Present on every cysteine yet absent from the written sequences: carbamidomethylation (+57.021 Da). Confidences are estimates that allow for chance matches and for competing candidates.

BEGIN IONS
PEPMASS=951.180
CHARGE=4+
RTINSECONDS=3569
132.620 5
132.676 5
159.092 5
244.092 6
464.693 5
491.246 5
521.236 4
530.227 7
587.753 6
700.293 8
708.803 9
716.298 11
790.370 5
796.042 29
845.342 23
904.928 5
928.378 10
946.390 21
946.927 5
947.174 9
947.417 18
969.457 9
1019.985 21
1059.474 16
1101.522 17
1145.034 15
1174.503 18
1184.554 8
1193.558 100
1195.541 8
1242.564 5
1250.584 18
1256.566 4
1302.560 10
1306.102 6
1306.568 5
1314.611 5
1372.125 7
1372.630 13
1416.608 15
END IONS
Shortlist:
- ERDEWETLDQNPSYTEEELREYEQQLTNEK | 90%
Chemical formula: C161H241N43O64
Theoretical neutral mass: 3800.6926 Da
Matched intensity: 93%
Bonds covered: 14 of 29
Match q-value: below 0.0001
Neutral mass: 3800.691 Da
Order not fixed by the main ion series: E1-E4, E17-L26, T27-K30
Fragment annotation: imm W = 159.092; DQ internal = 244.092; b7-H2O²⁺ = 464.693; y4 = 491.246; b8-H2O²⁺ = 521.236; b4 = 530.227; b9²⁺ = 587.753; b11-NH3²⁺ = 700.293; b11²⁺ = 708.803; b5 = 716.298; y19³⁺ = 796.042; b6 = 845.342; y14²⁺ = 904.928; b7-H2O = 928.378; b7 = 946.390; parent-NH3⁴⁺ = 946.927; parent-NH3⁴⁺ 13C = 947.174; parent-NH3⁴⁺ 13C2 = 947.417; y15²⁺ = 969.457; y16²⁺ = 1019.985; b8 = 1059.474; y17²⁺ = 1101.522; y18²⁺ = 1145.034; b9 = 1174.503; y19-H2O²⁺ = 1184.554; y19²⁺ = 1193.558; y20²⁺ = 1250.584; b10 = 1302.560; y21-NH3²⁺ = 1306.102; y21²⁺ = 1314.611; y22²⁺ = 1372.125; y22²⁺ 13C = 1372.630; b11 = 1416.608

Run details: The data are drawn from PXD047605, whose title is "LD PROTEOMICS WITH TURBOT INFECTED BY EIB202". Source species: Scophthalmus maximus. Sample details: material: liver lipid droplets; time: 48 hours post-injection; treatment: PBS injection (control). The protein sample was treated with trypsin for digestion. Acquisition details: instrument Q Exactive HF, fragmentation HCD.